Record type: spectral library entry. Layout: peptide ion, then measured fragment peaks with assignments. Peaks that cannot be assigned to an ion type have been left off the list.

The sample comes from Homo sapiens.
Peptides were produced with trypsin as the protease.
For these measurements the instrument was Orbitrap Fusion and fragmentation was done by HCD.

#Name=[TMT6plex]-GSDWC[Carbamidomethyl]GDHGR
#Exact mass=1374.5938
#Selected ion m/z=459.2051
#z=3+
M/Z intensity Annotation
110.071 35 H immonium
133.043 21 C(cam) immonium
159.092 48 W immonium
175.119 19 y1
185.103 9 y3++
230.170 13 intact tag
232.140 11 y2
271.128 4 y5++
342.630 5 y6-NH3++
351.143 4 y6++
352.173 4 y3-NH3
369.199 52 y3
374.223 9 b2
435.669 4 y7-NH3++
484.226 6 y4
489.250 100 b3
523.237 3 y5-H2O
541.248 39 y5
647.335 7 a4
675.330 18 b4
684.253 6 y6-NH3
701.279 26 y6
1007.412 3 b7
END
Certainty: very high, 99%

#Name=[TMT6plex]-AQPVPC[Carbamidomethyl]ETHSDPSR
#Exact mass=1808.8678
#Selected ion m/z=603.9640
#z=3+
M/Z intensity Annotation
110.071 10 H immonium
175.119 12 y1
230.096 4 int. PC[Carbamidomethyl]-CO
230.170 7 intact tag
258.090 4 int. PC[Carbamidomethyl]
301.208 5 b1
342.177 3 y3-NH3
349.665 10 y6++
359.203 68 y3
387.134 7 int. PC[Carbamidomethyl]E
400.189 8 y7++
429.266 100 b2
474.228 3 y4
488.181 4 int. PC[Carbamidomethyl]ET
526.318 7 b3
561.264 14 y5
584.743 3 y10-NH3++
593.252 18 y10++
597.390 20 a4
625.387 54 b4
698.321 14 y6
726.344 18 b11++
799.371 13 y7
928.419 11 y8
1011.507 9 b7
1088.442 8 y9
1112.560 10 b8
1167.480 4 y10-H2O
1168.476 4 y10-NH3
1185.496 60 y10
END
Certainty: very high, 99%

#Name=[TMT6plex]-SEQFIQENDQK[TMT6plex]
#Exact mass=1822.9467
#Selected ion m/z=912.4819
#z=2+
M/Z intensity Annotation
230.170 91 intact tag
317.201 20 b1
376.275 35 y1
418.249 13 a2
446.244 35 b2
487.308 12 y2-NH3
504.334 100 y2
546.306 11 a3
574.302 50 b3
619.360 13 y3
721.371 66 b4
733.405 34 y4
806.463 13 a5
834.458 63 b5
903.477 45 prec-H2O++
903.968 86 prec-NH3++
962.514 26 b6
973.481 18 y6-NH3
990.506 51 y6
1091.550 28 b7
1103.590 35 y7
1250.662 26 y8
1320.625 85 b9
1378.704 15 y9
1448.685 14 b10
1507.764 11 y10
END
Certainty: very high, 99%

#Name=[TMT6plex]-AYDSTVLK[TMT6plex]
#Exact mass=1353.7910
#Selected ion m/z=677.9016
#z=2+
M/Z intensity Annotation
230.170 100 intact tag
273.212 8 a1
301.207 19 b1
376.275 69 y1
464.271 10 b2
489.359 29 y2
579.298 35 b3
588.431 7 y3
666.330 7 b4
668.901 16 prec-H2O++
669.398 17 prec-H2O++ 13C
767.375 9 b5
776.508 29 y5
866.443 15 b6
891.536 12 y6
979.530 15 b7
1054.599 15 y7
END
Certainty: very high, 99%